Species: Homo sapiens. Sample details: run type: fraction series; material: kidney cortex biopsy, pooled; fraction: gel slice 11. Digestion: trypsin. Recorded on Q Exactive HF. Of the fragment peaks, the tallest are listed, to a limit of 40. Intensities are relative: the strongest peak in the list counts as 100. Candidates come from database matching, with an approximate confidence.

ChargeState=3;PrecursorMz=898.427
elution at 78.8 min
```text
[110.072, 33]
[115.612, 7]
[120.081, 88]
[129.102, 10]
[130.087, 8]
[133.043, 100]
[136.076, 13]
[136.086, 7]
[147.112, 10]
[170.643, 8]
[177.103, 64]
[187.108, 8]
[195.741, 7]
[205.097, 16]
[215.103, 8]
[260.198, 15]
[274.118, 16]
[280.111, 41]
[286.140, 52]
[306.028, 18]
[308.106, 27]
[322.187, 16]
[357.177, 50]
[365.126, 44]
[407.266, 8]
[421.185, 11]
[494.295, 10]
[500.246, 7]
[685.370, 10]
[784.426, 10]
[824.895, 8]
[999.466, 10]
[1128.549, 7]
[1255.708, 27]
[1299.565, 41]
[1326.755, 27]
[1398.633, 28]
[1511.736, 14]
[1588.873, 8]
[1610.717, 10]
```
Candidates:
* GFC[Carbamidomethyl]FVSYLAHLVGDQDQFDSFLK 99%
Modifications: carbamidomethylation on C3
Share of listed intensity explained: 69%
Taxon: Homo sapiens
Order not shown by the fragments: G1-F2, F4-A9, G13-Q15, D16-D19
What each peak is:
y1: 147.11
y2: 260.20
y3: 407.27
y4: 494.30
y8: 999.47
y8++: 500.25
y11: 1299.57
y12: 1398.63
y13: 1511.74
y14++: 824.90
b2: 205.10
b3: 365.13
y1-H2O: 129.10
y1-NH3: 130.09
a2: 177.10
int. VS: 187.11
int. FC[Carbamidomethyl]-CO: 280.11
int. FC[Carbamidomethyl]: 308.11
int. LAH: 322.19
H immonium: 110.07
F immonium: 120.08
C(cam) immonium: 133.04
Y immonium: 136.08